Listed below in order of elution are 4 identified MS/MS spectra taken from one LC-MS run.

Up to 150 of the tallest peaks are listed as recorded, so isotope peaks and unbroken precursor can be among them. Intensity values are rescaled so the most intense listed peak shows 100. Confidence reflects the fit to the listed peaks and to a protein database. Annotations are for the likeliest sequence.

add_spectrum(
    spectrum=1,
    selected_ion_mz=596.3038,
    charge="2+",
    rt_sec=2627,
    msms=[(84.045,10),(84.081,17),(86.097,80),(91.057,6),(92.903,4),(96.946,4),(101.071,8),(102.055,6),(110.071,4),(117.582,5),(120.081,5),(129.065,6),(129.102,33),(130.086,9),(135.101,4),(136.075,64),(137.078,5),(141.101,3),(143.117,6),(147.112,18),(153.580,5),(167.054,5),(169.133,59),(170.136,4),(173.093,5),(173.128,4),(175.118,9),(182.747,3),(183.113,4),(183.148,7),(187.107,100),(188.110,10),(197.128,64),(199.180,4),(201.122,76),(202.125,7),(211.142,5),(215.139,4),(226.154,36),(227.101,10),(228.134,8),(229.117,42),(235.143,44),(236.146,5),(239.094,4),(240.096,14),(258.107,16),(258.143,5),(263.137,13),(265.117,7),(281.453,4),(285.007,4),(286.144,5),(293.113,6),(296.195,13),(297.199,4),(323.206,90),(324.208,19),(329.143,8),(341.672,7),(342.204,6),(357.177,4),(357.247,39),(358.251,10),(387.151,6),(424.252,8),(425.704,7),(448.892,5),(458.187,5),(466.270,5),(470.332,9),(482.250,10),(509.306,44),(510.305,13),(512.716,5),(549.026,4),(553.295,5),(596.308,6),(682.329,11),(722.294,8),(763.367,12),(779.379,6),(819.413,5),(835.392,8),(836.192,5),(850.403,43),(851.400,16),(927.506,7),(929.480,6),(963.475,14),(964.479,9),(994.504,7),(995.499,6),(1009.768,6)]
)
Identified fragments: immonium E-H2O at 84.05, immonium K-NH3 at 84.08, immonium L/I at 86.10, immonium E at 102.06, y1-H2O at 129.10, y1-NH3 at 130.09, y1 at 147.11, a2 at 201.12, a2 isotope at 202.13, b2 at 229.12, y2-H2O at 258.14, b3 at 342.20, y7++ at 425.70, y8++ at 482.25, y6 at 763.37, y7 at 850.40, y7 isotope at 851.40, y8 at 963.48, y8 isotope at 964.48
Sequences that fit:
1. DIISAMREEK 90%
Formula: C49H86N14O18S; Precursor mass error: -2.9 ppm; Species: Nitrospira moscoviensis; Order not fixed by the main ion series: D1-I2, A5-E9

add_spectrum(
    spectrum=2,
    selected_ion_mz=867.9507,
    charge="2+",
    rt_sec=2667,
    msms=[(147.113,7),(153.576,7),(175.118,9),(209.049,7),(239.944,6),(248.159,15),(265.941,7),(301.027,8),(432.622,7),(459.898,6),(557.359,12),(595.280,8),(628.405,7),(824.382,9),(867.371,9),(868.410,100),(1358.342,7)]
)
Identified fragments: y1 at 147.11, y2 at 248.16, y5 at 557.36, y6 at 628.41
Sequences that fit:
1. IDIHQAQADDAPVITK 90%
Formula: C75H123N21O26; Precursor mass error: -4.6 ppm; Species: Nitrospira moscoviensis; Order not fixed by the main ion series: I1-D10, P12-I14

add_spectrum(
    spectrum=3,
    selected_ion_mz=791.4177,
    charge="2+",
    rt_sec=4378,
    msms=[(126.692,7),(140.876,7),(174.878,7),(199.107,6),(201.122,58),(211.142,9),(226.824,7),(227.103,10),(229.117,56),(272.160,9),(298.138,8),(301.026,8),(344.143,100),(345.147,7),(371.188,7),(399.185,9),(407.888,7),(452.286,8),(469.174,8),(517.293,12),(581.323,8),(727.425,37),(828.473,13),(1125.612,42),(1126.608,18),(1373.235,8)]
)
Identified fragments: internal TP at 199.11, a2 at 201.12, internal IP at 211.14, b2 at 229.12, internal PEA at 298.14, b3 at 344.14, b3 isotope at 345.15, internal IQE at 371.19, internal PEAT at 399.19, internal PIIQ at 452.29, y4 at 517.29, internal PIIQE at 581.32, y6 at 727.43, y7 at 828.47, y10 at 1125.61, y10 isotope at 1126.61
Sequences that fit:
1. DLDIPEATPIIQEK 90%
Formula: C70H116N16O25; Precursor mass error: -5.6 ppm; Species: Nitrospira moscoviensis; Order not fixed by the main ion series: D1-L2, P5-A7, P9-I10, I11-K14

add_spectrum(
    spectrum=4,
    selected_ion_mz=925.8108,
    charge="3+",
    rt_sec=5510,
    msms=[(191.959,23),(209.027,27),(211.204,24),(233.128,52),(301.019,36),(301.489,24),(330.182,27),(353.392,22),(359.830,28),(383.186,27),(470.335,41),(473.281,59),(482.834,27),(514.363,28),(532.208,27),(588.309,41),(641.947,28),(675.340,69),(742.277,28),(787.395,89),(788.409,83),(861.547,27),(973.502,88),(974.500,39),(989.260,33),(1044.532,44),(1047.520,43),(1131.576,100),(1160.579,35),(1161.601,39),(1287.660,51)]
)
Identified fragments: a2 at 233.13, y4 at 473.28, y5 at 588.31, y6 at 675.34, b7 at 787.40, y9 at 973.50, y9 isotope at 974.50, y10 at 1044.53, b9 at 1047.52, y11 at 1131.58, y13 at 1287.66
Sequences that fit:
1. YPGEVIQPYIGTGIGVSAGQLSDANIR 90%
Formula: C123H195N33O40; Precursor mass error: -4.8 ppm; Species: Nitrospira moscoviensis; Order not fixed by the main ion series: Y1-Q7, P8-Y9, I10-I14, G15-V16, G19-L21, A24-R27

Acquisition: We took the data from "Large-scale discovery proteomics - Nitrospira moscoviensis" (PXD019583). Sample: Nitrospira moscoviensis. The sample: run type: fraction series; strain: M-1; genome: NZ_CP011801.1; material: cells; medium: NOB mineral salts medium with nitrite; setting: membrane bioreactor, steady state; extract: soluble protein fraction, high pH reversed-phase fractionated; fraction: high pH fraction 2. The digesting enzyme was trypsin. Mass spectrometer: Q Exactive.